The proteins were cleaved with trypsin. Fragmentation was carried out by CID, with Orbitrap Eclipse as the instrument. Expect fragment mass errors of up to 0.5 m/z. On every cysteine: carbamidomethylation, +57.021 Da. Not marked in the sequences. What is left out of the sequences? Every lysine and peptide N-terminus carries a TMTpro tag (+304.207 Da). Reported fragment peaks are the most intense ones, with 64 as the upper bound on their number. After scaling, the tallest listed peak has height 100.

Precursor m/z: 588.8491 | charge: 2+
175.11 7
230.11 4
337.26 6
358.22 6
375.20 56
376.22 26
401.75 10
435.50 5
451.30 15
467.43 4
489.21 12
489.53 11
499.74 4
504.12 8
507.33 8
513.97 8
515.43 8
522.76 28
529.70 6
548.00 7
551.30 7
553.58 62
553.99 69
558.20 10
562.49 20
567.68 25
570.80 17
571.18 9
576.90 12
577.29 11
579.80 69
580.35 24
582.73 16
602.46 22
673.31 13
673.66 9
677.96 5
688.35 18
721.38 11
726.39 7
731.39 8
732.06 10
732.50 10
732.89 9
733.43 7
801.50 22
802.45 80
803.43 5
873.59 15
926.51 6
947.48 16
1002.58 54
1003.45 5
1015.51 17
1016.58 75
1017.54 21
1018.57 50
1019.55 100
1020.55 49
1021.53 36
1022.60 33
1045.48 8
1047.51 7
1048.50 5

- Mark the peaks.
  - b5, 802.45
- precursor-H2O 2+, 579.80
- y3, 375.20
- b7, 1002.58
- b1, 376.22
- y7, 801.50
- b3, 602.46
- y6, 688.35
- b6, 873.59
- b4, 673.31
- b2, 489.21
- y4, 504.12
- y1, 175.11
- y3-NH3, 358.22
- b5 isotope, 803.43
- b7 isotope, 1003.45

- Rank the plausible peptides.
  {"AIIAEAER": 0.99}

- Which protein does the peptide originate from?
  N-acetyltransferase domain-containing protein (KY5_0935c, A0A291Q360), residues 111 to 118.

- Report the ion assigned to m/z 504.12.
  m/z 504.12 is y4: the last 4 residues (EAER), charge 1+.